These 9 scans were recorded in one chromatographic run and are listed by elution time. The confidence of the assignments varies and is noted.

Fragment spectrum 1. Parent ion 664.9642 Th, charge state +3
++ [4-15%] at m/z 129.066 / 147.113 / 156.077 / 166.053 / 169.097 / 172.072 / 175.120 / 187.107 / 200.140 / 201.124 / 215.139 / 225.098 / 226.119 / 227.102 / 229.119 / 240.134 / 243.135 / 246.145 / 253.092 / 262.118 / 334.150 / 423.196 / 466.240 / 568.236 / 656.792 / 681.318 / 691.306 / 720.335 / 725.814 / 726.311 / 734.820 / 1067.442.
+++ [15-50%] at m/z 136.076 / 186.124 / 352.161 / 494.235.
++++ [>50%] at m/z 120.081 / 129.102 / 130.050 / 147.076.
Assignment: VDHSEISSRDGESSFNVQ
Reliability: 85%
Interpreted peaks:
147.076,y1 +Q
246.145,y2 +V
352.161,b3 +VDH
568.236,b5 +SE
681.318,b6 +I
656.792,b12++
129.066,y1-H2O
130.050,y1-NH3
229.119,y2-NH3
334.150,b3-H2O
691.306,b13-H2O++
734.820,b14-H2O++
187.107,a2
201.124,int IS
215.139,int EI-CO
225.098,int HS
243.135,int EI
253.092,int DH
262.118,int FN
120.081,Imm-F

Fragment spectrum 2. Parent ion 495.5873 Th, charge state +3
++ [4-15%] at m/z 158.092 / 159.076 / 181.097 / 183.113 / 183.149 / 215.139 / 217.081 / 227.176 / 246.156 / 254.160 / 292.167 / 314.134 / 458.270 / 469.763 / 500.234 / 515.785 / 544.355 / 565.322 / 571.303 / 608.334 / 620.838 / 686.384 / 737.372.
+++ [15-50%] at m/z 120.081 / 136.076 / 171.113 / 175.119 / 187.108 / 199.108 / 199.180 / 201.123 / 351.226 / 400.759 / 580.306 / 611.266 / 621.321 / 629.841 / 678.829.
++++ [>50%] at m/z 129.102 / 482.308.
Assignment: KDSSEAIEFFRR
Reliability: 90%
Interpreted peaks:
175.119,y1 +R
469.763,y7++
621.321,y10++ +SSE
678.829,y11++ +D
158.092,y1-NH3
608.334,y4-NH3
737.372,y5-NH3
314.134,b3-NH3
120.081,Imm-F

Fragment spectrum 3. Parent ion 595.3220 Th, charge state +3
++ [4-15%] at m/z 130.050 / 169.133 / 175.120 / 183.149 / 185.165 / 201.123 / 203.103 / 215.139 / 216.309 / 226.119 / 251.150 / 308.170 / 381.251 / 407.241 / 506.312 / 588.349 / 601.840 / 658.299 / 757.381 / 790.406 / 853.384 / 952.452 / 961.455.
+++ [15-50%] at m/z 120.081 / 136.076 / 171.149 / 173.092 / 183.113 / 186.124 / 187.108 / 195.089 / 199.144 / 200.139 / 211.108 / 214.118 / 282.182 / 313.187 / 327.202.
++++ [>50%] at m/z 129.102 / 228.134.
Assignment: none found

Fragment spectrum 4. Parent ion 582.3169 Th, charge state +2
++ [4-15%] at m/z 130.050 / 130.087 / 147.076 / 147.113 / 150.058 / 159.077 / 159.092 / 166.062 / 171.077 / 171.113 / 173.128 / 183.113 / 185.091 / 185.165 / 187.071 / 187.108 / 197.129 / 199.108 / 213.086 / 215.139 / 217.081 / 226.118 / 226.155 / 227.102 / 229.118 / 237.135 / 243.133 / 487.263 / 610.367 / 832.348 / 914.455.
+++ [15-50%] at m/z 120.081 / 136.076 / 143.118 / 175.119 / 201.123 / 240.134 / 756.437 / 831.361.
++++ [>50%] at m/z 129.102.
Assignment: none found

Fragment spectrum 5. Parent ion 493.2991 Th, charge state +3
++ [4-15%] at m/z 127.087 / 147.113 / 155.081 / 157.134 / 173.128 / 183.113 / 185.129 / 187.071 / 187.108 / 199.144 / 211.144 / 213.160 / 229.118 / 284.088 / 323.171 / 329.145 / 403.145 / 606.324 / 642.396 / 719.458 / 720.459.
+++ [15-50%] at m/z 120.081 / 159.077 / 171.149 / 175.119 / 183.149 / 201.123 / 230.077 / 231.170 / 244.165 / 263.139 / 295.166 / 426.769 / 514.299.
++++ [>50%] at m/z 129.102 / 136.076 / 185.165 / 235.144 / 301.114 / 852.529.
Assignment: LVNDAIPLKPIER
Reliability: 70%
Interpreted peaks:
175.119,y1 +R
514.299,y4 +PIE
642.396,y5 +K
852.529,y7 +PL
426.769,y7++
213.160,b2 +LV
185.165,a2
301.114,int NDA
329.145,int VND

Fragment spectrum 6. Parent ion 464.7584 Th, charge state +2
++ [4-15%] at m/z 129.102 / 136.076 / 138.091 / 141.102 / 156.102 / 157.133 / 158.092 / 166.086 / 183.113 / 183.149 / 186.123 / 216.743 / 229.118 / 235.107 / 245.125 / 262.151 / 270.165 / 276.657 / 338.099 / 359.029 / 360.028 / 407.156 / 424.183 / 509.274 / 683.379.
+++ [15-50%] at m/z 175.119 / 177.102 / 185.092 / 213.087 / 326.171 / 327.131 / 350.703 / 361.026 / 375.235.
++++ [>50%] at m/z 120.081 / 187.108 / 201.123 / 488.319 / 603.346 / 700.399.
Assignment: DLPDLLSR
Reliability: 95%
Interpreted peaks:
175.119,y1 +R
262.151,y2 +S
375.235,y3 +L
488.319,y4 +L
603.346,y5 +D
700.399,y6 +P
350.703,y6++
229.118,b2 +DL
326.171,b3 +P
158.092,y1-NH3
245.125,y2-NH3
683.379,y6-NH3
201.123,a2
185.092,int PD-CO
213.087,int PD

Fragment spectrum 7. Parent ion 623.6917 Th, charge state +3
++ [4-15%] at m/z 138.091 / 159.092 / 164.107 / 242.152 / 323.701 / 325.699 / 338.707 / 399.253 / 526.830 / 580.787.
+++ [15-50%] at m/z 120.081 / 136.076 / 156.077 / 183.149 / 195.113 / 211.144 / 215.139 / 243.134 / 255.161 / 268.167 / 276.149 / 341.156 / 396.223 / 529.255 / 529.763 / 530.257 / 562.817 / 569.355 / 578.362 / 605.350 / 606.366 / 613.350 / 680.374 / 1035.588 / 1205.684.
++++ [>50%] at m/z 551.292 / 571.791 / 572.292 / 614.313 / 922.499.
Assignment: no reliable match

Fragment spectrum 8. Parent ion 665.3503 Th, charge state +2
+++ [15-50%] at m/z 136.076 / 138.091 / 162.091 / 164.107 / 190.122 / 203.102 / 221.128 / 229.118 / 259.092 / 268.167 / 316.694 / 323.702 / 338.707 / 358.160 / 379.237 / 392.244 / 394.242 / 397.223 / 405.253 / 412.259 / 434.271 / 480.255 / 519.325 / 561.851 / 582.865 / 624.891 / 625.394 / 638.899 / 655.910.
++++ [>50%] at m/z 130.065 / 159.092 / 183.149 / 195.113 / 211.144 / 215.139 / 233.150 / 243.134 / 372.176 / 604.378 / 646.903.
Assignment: not identified

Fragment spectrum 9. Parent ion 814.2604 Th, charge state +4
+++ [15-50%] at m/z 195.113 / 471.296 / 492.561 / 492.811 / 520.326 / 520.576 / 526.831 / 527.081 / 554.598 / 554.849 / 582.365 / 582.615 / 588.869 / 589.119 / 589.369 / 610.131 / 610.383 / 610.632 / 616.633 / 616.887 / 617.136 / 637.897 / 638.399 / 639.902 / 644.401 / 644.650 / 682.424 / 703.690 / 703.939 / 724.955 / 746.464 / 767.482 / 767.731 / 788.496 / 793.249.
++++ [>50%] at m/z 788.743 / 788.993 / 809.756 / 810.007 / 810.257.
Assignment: unknown

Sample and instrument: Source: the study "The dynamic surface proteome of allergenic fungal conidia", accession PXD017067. Sample conditions: organism: Alternaria alternata; material: resting conidia. Peptides were produced with trypsin as the protease. Analysis was carried out on Q Exactive.